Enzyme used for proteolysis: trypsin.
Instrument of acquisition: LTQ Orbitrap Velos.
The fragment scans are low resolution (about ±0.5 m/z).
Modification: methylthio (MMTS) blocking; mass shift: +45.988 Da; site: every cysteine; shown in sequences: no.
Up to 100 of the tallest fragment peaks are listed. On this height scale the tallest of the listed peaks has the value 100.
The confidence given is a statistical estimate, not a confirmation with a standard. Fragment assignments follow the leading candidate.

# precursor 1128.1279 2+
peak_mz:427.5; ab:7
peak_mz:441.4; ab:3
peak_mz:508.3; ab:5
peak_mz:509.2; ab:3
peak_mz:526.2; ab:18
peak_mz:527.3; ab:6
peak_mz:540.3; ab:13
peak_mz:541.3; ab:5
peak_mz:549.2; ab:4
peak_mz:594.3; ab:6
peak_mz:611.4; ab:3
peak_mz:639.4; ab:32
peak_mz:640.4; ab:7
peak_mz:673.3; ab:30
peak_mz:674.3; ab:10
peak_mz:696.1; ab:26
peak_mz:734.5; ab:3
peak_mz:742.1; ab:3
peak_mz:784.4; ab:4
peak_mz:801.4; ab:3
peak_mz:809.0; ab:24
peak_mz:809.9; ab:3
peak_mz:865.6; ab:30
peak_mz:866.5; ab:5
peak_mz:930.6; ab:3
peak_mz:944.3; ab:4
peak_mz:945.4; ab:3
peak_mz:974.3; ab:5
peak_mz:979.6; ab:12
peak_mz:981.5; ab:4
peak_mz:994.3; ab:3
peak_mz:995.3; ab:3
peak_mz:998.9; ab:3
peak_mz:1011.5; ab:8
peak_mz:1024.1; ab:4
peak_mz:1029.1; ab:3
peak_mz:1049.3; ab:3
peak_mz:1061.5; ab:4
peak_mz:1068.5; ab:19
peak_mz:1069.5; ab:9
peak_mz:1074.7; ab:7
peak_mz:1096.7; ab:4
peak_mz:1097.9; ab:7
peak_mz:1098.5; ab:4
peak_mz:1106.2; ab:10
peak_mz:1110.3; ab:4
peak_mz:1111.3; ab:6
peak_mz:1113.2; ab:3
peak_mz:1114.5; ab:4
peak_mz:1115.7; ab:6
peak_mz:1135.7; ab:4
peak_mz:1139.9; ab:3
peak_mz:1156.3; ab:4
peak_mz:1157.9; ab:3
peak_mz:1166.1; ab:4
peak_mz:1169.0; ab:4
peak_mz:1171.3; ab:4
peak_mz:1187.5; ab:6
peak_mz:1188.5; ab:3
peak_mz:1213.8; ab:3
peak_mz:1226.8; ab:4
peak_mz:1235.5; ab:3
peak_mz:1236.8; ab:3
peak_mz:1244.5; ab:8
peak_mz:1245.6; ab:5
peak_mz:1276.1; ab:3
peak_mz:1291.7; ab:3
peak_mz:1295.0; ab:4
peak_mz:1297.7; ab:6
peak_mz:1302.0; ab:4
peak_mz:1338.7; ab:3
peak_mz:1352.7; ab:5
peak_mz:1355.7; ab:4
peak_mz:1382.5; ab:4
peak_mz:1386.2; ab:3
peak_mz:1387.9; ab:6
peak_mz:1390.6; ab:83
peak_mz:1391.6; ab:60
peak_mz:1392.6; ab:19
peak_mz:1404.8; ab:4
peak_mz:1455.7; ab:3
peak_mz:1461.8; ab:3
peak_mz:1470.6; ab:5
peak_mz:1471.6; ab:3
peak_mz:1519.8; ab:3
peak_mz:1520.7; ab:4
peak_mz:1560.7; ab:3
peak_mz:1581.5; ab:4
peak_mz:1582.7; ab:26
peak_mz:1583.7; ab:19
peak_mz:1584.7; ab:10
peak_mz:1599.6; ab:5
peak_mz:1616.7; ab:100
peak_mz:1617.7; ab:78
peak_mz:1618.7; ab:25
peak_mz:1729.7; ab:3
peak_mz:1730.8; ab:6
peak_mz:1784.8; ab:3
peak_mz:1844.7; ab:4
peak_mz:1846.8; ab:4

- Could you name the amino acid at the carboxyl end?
  K = lysine.

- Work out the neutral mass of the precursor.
  A neutral mass of 2254.241 Da follows from (m/z − 1.00728) × 2.

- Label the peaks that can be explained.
  673.3 -> y6; 801.4 -> y7 +Q; 1011.5 -> y9 +PL; 1068.5 -> y10 +G; 1390.6 -> y13 +PPQ; 696.1 -> y13++; 1519.8 -> y14 +E; 1616.7 -> y15 +P; 809.0 -> y15++; 1729.7 -> y16 +I; 979.6 -> y18++ +LD; 526.2 -> b5; 639.4 -> b6 +I; 1187.5 -> b11; 1244.5 -> b12 +G; 1582.7 -> b15 +PLQ; 508.3 -> b5-H2O; 611.4 -> a6; 865.6 -> b8 or y16++; 527.3 -> b5 isotope; 640.4 -> b6 isotope; 674.3 -> y6 isotope; 1069.5 -> y10 isotope; 1188.5 -> b11 isotope; 1245.6 -> b12 isotope; 1391.6 -> y13 isotope; 1583.7 -> b15 isotope; 1617.7 -> y15 isotope

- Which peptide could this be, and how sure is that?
  VVVLDIPEPPQGPLQPTNITK (90%)

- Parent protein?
  non-specific serine/threonine protein kinase (BEMITA_LOCUS13833, A0A9P0AP93), residues 5066 to 5086.

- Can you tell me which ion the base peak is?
  The peak at m/z 1616.7 belongs to y15, i.e. the last 15 residues (PEPPQGPLQPTNITK), charge 1+.

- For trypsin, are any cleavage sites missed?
  No missed sites.